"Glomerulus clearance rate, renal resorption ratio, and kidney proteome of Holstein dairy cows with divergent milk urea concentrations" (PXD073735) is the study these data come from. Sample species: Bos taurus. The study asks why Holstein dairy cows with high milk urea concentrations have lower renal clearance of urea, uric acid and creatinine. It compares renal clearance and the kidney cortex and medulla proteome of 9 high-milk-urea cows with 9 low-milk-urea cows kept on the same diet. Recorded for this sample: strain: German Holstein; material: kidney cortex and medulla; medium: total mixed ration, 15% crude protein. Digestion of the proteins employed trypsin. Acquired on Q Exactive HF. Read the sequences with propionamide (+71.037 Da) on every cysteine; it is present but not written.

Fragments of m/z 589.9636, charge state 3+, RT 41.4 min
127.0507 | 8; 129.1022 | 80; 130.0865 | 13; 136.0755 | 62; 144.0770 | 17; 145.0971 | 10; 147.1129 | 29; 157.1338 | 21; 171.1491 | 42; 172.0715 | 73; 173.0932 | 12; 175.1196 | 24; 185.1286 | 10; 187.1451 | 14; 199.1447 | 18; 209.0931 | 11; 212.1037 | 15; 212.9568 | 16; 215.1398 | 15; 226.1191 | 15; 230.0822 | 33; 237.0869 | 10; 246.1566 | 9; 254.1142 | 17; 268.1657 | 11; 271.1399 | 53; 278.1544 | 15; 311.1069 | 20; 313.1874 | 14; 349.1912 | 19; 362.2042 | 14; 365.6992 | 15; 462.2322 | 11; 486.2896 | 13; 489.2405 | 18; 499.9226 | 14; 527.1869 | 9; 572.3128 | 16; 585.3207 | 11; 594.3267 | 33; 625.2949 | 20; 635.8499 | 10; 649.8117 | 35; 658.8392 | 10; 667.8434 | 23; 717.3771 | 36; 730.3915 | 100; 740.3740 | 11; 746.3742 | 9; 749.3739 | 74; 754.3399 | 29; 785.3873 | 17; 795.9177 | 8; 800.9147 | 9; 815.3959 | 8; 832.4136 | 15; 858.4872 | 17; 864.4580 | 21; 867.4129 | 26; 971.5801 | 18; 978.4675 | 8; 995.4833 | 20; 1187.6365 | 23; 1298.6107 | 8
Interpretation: NGVYM[+15.9949]TDIKPQGVAMK [confident]
PTMs: oxidation on M5
Elemental formula: C76H126N20O24S2
Calculated monoisotopic mass: 1766.8695 Da
Backbone bonds with an ion: 10 of 15
Taxon: Bos taurus
Neutral mass: 1766.869 Da
Assignments:
127.0507 | 8 (?); 129.1022 | 80 (y(1)-H2O); 130.0865 | 13 (y(1)-NH3); 136.0755 | 62 (imm(Y)); 144.0770 | 17 (a(2)); 145.0971 | 10 (?); 147.1129 | 29 (y(1)); 157.1338 | 21 (?); 171.1491 | 42 (?); 172.0715 | 73 (b(2)); 173.0932 | 12 (?); 175.1196 | 24 (?); 185.1286 | 10 (?); 187.1451 | 14 (?); 199.1447 | 18 (?); 209.0931 | 11 (?); 212.1037 | 15 (?); 212.9568 | 16 (?); 215.1398 | 15 (?); 226.1191 | 15 (internal PQ); 230.0822 | 33 (?); 237.0869 | 10 (?); 246.1566 | 9 (?); 254.1142 | 17 (b(3)-NH3); 268.1657 | 11 (?); 271.1399 | 53 (b(3)); 278.1544 | 15 (y(2)); 311.1069 | 20 (internal YM[+15.9949]); 313.1874 | 14 (?); 349.1912 | 19 (y(3)); 362.2042 | 14 (?); 365.6992 | 15 (y(7)²⁺); 462.2322 | 11 (?); 486.2896 | 13 (y(9)²⁺); 489.2405 | 18 (?); 499.9226 | 14 (y(13)³⁺); 527.1869 | 9 (?); 572.3128 | 16 (?); 585.3207 | 11 (y(11)-H2O²⁺); 594.3267 | 33 (y(11)²⁺); 625.2949 | 20 (?); 635.8499 | 10 (?); 649.8117 | 35 (?); 658.8392 | 10 (y(12)-H2O²⁺); 667.8434 | 23 (y(12)²⁺); 717.3771 | 36 (y(13)-CH4SO²⁺); 730.3915 | 100 (y(7)); 740.3740 | 11 (y(13)-H2O²⁺); 746.3742 | 9 (?); 749.3739 | 74 (y(13)²⁺); 754.3399 | 29 (?); 785.3873 | 17 (?); 795.9177 | 8 (?); 800.9147 | 9 (?); 815.3959 | 8 (?); 832.4136 | 15 (?); 858.4872 | 17 (y(8)); 864.4580 | 21 (?); 867.4129 | 26 (?); 971.5801 | 18 (?); 978.4675 | 8 (?); 995.4833 | 20 (?); 1187.6365 | 23 (y(11)); 1298.6107 | 8 (?)
Further peaks fit a co-eluting peptide: AIQLEYSEAR (2+), giving 175.1196 [y(1)], 185.1286 [b(2)], 246.1566 [y(2)], 313.1874 [b(3)], 462.2322 [y(4)], 625.2949 [y(5)], 754.3399 [y(6)], 995.4833 [y(8)]